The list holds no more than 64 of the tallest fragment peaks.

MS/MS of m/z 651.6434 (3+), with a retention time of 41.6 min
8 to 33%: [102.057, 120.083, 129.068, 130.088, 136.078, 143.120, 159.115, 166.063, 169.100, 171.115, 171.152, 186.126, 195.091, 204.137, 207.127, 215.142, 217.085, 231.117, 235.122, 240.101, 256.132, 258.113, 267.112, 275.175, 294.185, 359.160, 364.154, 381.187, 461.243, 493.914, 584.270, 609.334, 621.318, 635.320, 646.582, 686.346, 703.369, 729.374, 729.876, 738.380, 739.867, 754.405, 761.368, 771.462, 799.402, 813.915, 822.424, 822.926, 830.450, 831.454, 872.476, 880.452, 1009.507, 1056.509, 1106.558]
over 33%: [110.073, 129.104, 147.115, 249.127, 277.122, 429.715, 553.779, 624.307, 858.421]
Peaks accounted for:
102.06	a1+
110.07	H immonium
120.08	F immonium
130.09	y1-NH3+
136.08	Y immonium
147.12	y1+
240.10	b2-H2O+
258.11	b2+
624.31	y5-NH3+
799.40	y7+
1056.51	y10+
Candidate sequences:
- EQLSEFYGAEASEHEVK (prob. 90%)
Molecular formula: C85H125N21O32 | Theoretical neutral mass: 1951.8800 Da | Error: +14.5 ppm | Share of listed intensity explained: 26% | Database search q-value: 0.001 | Organism: Carnobacterium maltaromaticum | Measured neutral mass: 1951.908 Da

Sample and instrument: Experimental condition: material: bacterial cells; medium: meat simulation medium; time: exponential growth phase. Proteolytic enzyme: trypsin. The mass spectrometer used was Q Exactive HF-X, with HCD as the fragmentation method.